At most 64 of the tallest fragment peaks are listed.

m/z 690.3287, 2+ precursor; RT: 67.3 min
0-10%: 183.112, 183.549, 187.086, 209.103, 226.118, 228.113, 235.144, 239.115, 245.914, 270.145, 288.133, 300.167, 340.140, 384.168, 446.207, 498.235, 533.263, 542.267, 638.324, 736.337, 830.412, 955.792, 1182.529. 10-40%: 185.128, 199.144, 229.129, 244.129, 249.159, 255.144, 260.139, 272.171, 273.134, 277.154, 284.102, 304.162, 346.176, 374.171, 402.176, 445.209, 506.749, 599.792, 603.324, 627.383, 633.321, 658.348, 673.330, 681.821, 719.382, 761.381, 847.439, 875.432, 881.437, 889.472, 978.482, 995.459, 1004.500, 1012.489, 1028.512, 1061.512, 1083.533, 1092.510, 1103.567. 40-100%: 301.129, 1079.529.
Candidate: YHTMQGYQVPR (almost certain, 99%)
Calculated mass: 1378.6452 Da
Share of listed intensity explained: 35%
Bonds covered: 5 of 10
Neutral mass: 1378.643 Da
Residues the ladder does not order: Y1-H2, G6-V9, P10-R11
Peak identities: 272.171 -> y_2, 719.382 -> y_6, 847.439 -> y_7, 978.482 -> y_8, 1079.529 -> y_9, 301.129 -> b_2, 402.176 -> b_3, 255.144 -> y_2-17, 830.412 -> y_7-17, 1061.512 -> y_9-18, 599.792 -> y_10-18^2, 384.168 -> b_3-18, 273.134 -> a_2, 681.821 -> prec-17^2

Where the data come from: Sample species: Chlorobaculum tepidum TLS. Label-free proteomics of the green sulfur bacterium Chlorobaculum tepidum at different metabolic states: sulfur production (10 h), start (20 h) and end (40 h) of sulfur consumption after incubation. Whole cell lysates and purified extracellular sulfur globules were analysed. Protein digestion was performed with trypsin. Precursors were fragmented using HCD.